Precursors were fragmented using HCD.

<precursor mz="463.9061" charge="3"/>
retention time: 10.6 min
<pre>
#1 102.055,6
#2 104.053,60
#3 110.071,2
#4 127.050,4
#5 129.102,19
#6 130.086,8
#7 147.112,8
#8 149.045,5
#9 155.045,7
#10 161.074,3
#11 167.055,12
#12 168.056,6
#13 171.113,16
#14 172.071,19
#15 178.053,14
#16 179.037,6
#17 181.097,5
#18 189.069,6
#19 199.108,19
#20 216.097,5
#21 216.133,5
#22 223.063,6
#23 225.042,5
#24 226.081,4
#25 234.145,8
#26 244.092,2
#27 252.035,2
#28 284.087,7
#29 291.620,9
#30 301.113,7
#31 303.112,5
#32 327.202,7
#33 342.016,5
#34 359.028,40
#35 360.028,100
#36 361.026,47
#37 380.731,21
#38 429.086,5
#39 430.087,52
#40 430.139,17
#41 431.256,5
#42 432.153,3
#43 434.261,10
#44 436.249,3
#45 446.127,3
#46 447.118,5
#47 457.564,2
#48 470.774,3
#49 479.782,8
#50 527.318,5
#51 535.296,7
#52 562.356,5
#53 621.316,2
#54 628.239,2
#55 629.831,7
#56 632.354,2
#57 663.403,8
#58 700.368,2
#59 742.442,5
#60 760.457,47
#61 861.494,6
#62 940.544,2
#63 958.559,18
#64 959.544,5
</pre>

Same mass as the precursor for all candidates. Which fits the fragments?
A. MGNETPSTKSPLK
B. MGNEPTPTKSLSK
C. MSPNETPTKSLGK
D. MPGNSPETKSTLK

(B)
Count of matched b and y ions: 9 for A, 15 for B, 2 for C and 2 for D.

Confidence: 99%
Matched peaks:
* 147.112 = y(1)
* 234.145 = y(2)
* 434.261 = y(4)
* 562.356 = y(5)
* 663.403 = y(6)
* 760.457 = y(7)
* 380.731 = y(7)²⁺
* 861.494 = y(8)
* 431.256 = y(8)²⁺
* 958.559 = y(9)
* 479.782 = y(9)²⁺
* 629.831 = y(12)²⁺
* 189.069 = b(2)
* 303.112 = b(3)
* 432.153 = b(4)
* 129.102 = y(1)-H2O
* 130.086 = y(1)-NH3
* 216.133 = y(2)-H2O
* 742.442 = y(7)-H2O
* 940.544 = y(9)-H2O
* 470.774 = y(9)-H2O²⁺
* 535.296 = y(10)-H2O²⁺
* 621.316 = y(12)-NH3²⁺
* 161.074 = a(2)
* 301.113 = internal GNE
* 327.202 = internal PTK
* 527.318 = internal PTKSL
* 102.055 = imm E
* 104.053 = imm M